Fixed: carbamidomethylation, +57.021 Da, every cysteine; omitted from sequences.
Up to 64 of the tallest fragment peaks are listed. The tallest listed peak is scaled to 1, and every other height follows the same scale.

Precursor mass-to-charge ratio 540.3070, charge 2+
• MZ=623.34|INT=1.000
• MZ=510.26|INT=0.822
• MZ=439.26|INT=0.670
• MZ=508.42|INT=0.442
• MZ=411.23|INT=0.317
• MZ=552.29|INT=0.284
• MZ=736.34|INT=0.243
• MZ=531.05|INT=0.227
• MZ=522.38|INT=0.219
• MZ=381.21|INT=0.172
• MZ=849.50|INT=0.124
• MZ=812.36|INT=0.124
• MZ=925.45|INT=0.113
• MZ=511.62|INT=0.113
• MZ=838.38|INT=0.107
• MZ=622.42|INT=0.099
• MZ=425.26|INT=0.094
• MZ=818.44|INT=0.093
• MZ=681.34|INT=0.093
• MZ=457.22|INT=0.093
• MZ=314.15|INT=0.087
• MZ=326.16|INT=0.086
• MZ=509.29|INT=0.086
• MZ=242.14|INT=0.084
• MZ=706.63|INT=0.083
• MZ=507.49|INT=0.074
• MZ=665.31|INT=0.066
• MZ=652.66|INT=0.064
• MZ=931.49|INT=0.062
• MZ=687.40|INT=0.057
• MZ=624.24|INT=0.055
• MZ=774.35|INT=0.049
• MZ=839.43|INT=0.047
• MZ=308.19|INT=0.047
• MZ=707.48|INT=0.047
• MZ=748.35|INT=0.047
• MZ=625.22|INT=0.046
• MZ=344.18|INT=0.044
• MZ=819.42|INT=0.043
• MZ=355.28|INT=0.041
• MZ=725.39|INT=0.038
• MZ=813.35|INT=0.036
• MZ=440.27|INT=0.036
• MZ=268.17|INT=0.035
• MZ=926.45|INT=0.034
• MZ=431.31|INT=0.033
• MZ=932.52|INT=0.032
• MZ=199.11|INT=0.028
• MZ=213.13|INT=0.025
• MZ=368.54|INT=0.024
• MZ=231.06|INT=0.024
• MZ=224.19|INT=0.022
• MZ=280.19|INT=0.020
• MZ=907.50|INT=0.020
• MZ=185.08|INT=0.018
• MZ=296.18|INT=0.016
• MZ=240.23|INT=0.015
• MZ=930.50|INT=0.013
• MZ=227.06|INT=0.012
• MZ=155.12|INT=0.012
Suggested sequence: ETLIIEPEK[+8.0142] [confident]
PTMs: a heavy SILAC label on K9 | Molecular formula: C42[13C]6H82N8[15N]2O17 | Precursor mass error: -0.6 ppm | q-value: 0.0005 | Protein: Protein phosphatase 1 regulatory subunit 12A (PPP1R12A, O14974) | Residues: 321-329 | Protein's organism: Homo sapiens
Peak annotations: 155.12 [y1 +K[+8.0142]]; 381.21 [y3 +PE]; 510.26 [y4 +E]; 623.34 [y5 +I]; 736.34 [y6 +I]; 849.50 [y7 +L]; 425.26 [y7^2]; 231.06 [b2 +ET]; 344.18 [b3 +L]; 457.22 [b4 +I]; 925.45 [b8]; 213.13 [b2-18]; 326.16 [b3-18]; 439.26 [b4-18]; 552.29 [b5-18]; 681.34 [b6-18]; 907.50 [b8-18]; 624.24 [y5 13C]; 926.45 [b8 13C]

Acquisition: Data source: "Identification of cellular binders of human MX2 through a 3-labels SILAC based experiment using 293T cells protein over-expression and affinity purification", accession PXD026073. Material from Homo sapiens was analysed. Sample conditions: strain: 293T; material: cell lysate; extract: streptavidin affinity purification. The proteins were cleaved with trypsin. Tandem mass spectra were obtained on LTQ Orbitrap Velos. Low-resolution MS/MS; allow 0.5 m/z on fragment masses.